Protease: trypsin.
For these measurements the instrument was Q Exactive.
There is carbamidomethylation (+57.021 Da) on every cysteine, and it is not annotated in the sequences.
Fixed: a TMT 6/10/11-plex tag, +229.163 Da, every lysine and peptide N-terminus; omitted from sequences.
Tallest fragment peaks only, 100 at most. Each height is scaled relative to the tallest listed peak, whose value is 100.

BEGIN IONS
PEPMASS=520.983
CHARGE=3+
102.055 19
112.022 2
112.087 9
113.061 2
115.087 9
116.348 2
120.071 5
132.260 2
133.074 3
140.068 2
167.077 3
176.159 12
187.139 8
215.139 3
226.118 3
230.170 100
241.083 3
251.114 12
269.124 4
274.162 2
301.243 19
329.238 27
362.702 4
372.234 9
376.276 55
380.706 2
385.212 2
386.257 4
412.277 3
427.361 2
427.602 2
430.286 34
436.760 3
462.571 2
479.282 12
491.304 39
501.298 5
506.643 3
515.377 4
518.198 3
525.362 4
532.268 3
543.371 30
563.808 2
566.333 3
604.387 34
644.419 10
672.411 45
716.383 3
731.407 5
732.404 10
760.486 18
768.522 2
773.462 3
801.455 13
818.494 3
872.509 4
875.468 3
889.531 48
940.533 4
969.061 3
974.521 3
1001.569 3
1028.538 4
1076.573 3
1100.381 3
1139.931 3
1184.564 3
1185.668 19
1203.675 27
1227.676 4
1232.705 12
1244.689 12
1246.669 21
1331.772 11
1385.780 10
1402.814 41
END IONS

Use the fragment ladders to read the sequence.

The precursor m/z of 520.983 at charge 3+ translates to a neutral mass of 1559.927 Da.

y series, read from the C-terminus, starting from water plus a proton (19.018):
y1 376.276: +357.258 = K(+229.16)
y2 491.304: +115.028 = D
y3 604.387: +113.083 = L/I
y4 760.486: +156.099 = R
y5 889.531: +129.045 = E
y 1232.705: +343.174 = a gap (residues unknown)
Step from the final y ion to the whole peptide (MH+): 328.23 = V with the terminal +229.16

b-ion ladder, read starting at the N-terminus, from a single proton (1.007):
b1 329.238: +328.231 = V with the terminal +229.16
b2 430.286: +101.048 = T
b3 543.371: +113.085 = L/I
b4 672.411: +129.040 = E
b5 801.455: +129.044 = E
b 1185.668: +384.213 = a gap (residues unknown)
Subtracting water and the last b ion from MH+: 357.26 = K(+229.16)

Match = VTLEERLDK, mass (calc.) = 1559.929 Da. The mass differences alone cannot distinguish L from I.

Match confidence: confident, 99%
Peaks accounted for:
230.170: intact tag
376.276: y(1)
889.531: y(5)
672.411: b(4)
491.304: y(2)
430.286: b(2)
604.387: y(3)
543.371: b(3)
329.238: b(1)
1185.668: b(8)
102.055: immonium E
301.243: a(1)
760.486: y(4)
801.455: b(5)
479.282: b(6) 2+
1232.705: y(8)
644.419: a(4)
372.234: y(4)-NH3 2+
112.087: immonium R-NH3
515.377: a(3)
525.362: b(3)-H2O
940.533: b(6)-NH3
872.509: y(5)-NH3
773.462: a(5)
412.277: b(2)-H2O
436.760: y(5)-NH3 2+
566.333: y(7) 2+
215.139: int. TL